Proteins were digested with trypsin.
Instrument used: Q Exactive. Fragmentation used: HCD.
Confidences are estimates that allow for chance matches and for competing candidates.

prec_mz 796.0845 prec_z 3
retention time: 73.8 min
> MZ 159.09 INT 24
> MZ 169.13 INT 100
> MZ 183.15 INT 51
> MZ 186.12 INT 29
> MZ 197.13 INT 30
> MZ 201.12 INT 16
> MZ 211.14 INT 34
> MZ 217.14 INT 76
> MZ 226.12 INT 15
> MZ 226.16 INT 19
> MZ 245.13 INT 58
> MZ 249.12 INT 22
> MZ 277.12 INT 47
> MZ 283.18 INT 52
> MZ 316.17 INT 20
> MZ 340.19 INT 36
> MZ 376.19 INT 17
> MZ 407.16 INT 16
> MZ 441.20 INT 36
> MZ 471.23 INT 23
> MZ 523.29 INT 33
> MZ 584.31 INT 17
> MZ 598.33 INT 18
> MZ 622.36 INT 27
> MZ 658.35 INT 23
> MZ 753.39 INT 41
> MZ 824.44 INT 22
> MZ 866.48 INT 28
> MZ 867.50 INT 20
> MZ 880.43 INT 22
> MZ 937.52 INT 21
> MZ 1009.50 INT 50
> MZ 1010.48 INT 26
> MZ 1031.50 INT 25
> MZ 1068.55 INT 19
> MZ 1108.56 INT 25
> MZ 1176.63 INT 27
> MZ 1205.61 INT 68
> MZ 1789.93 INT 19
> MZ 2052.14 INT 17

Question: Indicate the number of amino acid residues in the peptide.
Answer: 21 amino acid residues.

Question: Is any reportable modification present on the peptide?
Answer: No, none to report.

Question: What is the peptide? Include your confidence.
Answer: IMAPGKPIEMLPVEDIENYVK [secure]

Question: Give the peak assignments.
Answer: 217.14 a2; 226.12 internal-APG; 245.13 b2; 283.18 internal-PGK; 316.17 b3; 340.19 internal-PIE; 407.16 internal-ENY; 441.20 internal-PVED; 471.23 internal-PIEM; 523.29 y4; 584.31 internal-PIEML; 598.33 b6; 622.36 internal-PGKPIE; 880.43 y7; 937.52 b9; 1009.50 y8; 1068.55 b10; 1108.56 y9; 1205.61 y10

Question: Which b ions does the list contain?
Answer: b2, b3, b6, b9 and b10.

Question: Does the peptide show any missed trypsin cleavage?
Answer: No missed sites.